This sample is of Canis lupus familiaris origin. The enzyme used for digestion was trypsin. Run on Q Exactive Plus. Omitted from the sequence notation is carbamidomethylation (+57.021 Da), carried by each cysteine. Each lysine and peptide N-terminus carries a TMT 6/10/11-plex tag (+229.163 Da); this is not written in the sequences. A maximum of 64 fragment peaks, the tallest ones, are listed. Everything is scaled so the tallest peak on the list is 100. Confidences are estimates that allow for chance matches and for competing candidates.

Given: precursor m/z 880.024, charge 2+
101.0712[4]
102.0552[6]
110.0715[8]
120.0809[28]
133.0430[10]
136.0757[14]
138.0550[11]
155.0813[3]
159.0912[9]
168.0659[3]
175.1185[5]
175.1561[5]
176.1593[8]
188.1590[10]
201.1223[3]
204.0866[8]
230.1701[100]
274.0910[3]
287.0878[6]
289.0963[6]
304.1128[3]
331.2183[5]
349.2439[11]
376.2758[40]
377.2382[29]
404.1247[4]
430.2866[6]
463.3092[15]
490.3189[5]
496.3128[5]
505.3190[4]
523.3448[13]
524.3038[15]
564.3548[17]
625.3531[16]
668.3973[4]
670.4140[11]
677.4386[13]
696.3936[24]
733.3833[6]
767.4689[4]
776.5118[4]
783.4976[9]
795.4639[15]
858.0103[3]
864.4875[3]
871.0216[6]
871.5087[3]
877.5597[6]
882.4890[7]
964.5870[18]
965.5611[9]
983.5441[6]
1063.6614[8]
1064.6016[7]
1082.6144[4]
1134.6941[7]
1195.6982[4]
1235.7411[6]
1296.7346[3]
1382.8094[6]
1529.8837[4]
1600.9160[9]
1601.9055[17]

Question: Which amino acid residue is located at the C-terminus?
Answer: Lysine (K).

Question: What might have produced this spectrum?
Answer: {"FFTAVSTVLTSK": "almost certain"}

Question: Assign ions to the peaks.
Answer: Imm-F (120.0809) | TV internal (201.1223) | cleaved tag (230.1701) | a1 (349.2439) | y1 (376.2758) | b1 (377.2382) | y2 (463.3092) | a2 (496.3128) | b2 (524.3038) | y3 (564.3548) | b3 (625.3531) | a4 (668.3973) | y4 (677.4386) | b4 (696.3936) | a5 (767.4689) | y5 (776.5118) | b5 (795.4639) | b6-H2O (864.4875) | precursor-H2O++ (871.0216) | precursor-NH3++ (871.5087) | y6 (877.5597) | b6 (882.4890) | y7 (964.5870) | b7 (983.5441) | y8 (1063.6614) | b8-H2O (1064.6016) | b8 (1082.6144) | y9 (1134.6941) | b9 (1195.6982) | y10 (1235.7411) | b10 (1296.7346) | y11 (1382.8094)

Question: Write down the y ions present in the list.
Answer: y1, y2, y3, y4, y5, y6, y7, y8, y9, y10 and y11.

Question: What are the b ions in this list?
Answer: b1, b2, b3, b4, b5, b6, b7, b8, b9 and b10.